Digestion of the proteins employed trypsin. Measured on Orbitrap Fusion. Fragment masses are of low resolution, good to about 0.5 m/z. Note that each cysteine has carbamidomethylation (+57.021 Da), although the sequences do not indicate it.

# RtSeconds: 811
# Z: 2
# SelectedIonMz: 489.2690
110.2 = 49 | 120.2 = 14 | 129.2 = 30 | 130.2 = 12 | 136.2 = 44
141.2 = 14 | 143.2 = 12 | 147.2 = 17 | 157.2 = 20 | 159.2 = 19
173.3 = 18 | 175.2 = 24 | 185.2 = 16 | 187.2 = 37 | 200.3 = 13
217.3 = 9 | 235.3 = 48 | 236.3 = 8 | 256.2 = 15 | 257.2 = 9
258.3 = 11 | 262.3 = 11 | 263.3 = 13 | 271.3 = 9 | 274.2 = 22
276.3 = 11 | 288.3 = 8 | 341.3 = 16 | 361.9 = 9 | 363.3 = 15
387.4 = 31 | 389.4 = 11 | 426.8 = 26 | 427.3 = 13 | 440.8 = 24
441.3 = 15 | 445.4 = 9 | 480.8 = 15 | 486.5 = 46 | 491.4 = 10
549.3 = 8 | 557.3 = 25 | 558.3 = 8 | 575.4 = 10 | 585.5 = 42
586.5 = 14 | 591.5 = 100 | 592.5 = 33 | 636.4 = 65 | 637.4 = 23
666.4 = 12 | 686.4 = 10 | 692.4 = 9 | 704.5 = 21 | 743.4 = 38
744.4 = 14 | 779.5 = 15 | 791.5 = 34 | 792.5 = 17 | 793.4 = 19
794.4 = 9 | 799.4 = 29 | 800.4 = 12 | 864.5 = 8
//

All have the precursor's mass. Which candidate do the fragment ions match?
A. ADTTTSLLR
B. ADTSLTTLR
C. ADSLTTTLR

Option C. The matched b and y ions number 5 for A, 5 for B and 9 for C.

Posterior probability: 0.99
Peak identities: 175.2 (y1), 288.3 (y2), 389.4 (y3), 591.5 (y5), 704.5 (y6), 791.5 (y7), 187.2 (b2), 274.2 (b3), 387.4 (b4), 157.2 (y1-H2O), 271.3 (y2-NH3), 256.2 (b3-H2O), 159.2 (a2), 592.5 (y5 isotope), 792.5 (y7 isotope)